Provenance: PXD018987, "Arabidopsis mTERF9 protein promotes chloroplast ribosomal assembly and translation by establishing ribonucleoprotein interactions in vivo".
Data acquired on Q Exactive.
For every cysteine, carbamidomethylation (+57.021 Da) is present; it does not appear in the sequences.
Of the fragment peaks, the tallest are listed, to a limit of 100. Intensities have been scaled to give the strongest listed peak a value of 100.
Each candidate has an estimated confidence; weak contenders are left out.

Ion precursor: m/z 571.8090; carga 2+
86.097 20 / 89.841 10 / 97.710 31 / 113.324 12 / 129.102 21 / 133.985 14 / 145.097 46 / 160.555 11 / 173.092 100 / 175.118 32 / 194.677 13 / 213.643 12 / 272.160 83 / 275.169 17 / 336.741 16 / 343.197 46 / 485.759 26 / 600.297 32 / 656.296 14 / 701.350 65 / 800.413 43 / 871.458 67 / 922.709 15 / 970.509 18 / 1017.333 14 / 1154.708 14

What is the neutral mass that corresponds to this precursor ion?
(m/z − 1.00728) × 2 = 1141.603 Da.

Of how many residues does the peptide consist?
It has 10 residues.

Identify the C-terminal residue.
Arginine [R].

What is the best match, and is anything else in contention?
TAVAVTHCKR, 99%

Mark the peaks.
175.118 = y1, 600.297 = y4, 701.350 = y5, 800.413 = y6, 871.458 = y7, 970.509 = y8, 485.759 = y8++, 173.092 = b2, 272.160 = b3, 343.197 = b4, 145.097 = a2

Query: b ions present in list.
b2, b3 and b4.

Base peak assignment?
It is b2 at m/z 173.092: the first 2 residues (TA), charge 1+.

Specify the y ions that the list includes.
y1, y4, y5, y6, y7 and y8.

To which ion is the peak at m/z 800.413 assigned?
mz=800.413; ion=y6; description=the last 6 residues (VTHCKR), charge 1+